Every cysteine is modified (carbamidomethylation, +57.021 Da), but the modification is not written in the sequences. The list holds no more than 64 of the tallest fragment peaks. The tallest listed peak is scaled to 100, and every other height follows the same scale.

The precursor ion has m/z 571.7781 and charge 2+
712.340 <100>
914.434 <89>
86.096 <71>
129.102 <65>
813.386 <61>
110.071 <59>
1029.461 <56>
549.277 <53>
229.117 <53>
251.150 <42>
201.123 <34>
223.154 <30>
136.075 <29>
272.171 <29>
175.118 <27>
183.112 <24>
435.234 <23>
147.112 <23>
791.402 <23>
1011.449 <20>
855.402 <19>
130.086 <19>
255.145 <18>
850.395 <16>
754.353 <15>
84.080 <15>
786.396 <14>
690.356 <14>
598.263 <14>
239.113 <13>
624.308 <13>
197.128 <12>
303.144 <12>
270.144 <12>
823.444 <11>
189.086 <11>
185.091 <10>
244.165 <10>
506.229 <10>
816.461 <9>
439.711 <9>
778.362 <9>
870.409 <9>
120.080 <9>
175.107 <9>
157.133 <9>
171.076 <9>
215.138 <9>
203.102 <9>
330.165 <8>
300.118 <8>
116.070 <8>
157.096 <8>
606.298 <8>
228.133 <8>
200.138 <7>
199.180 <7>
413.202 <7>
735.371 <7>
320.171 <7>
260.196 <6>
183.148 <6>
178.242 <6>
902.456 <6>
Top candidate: LDTTYNYPR [confident, 99%]
Modifications: none; Calculated mass: 1141.5404 Da; Precursor error: +1.1 ppm; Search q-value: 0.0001; Residues whose order the peaks leave open: none
Fragment ions:
175.118 y1
272.171 y2
435.234 y3
549.277 y4
712.340 y5
813.386 y6
914.434 y7
1029.461 y8
229.117 b2
330.165 b3
255.145 y2-NH3
1011.449 y8-H2O
506.229 y8-H2O++
413.202 b4-H2O
201.123 a2
175.107 internal-TT-CO
185.091 internal-TT-H2O
203.102 internal-TT
86.096 L/I immonium
136.075 Y immonium

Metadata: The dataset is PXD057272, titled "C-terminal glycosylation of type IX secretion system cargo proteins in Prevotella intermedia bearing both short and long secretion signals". Species: Prevotella intermedia ATCC 25611 = DSM 20706. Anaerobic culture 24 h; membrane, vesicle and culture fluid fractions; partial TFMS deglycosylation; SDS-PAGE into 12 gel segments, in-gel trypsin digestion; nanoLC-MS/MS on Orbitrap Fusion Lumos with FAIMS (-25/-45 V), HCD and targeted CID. Conditions of this sample: strain: ATCC 25611; medium: brain-heart infusion and tryptic soy broth with hemin, vitamin K and cysteine; time: 24 h growth. The proteins had been digested by trypsin. MS instrument: Orbitrap Fusion Lumos.